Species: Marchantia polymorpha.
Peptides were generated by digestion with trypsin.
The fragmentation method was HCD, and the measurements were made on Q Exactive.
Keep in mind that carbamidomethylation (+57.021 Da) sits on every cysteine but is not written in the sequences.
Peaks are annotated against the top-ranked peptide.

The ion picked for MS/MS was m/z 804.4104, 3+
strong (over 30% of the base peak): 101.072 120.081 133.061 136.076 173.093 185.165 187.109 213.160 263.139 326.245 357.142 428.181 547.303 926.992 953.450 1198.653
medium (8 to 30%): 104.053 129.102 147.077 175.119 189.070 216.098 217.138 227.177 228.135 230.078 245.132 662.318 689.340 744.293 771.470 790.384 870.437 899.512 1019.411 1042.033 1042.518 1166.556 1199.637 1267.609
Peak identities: 263.139: y2, 547.303: y4, 662.318: y5, 790.384: y6, 953.450: y7, 1166.556: y9, 1267.609: y10, 213.160: b2, 326.245: b3, 689.340: y11-H2O^2, 185.165: a2, 216.098: TN internal, 227.177: LL internal, 101.072: Imm-Q, 120.081: Imm-F, 136.076: Imm-Y
Proposed peptide: LVLLADEVYQTNVYQDQRPF (highly likely, 90%)
Modifications: none | Elemental formula: C110H167N27O34 | Intensity explained: 51% | Bonds covered: 9 of 19 | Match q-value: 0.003 | Protein's organism: Marchantia polymorpha | Precursor neutral mass: 2410.209 Da | Termini: one end was not made by the enzyme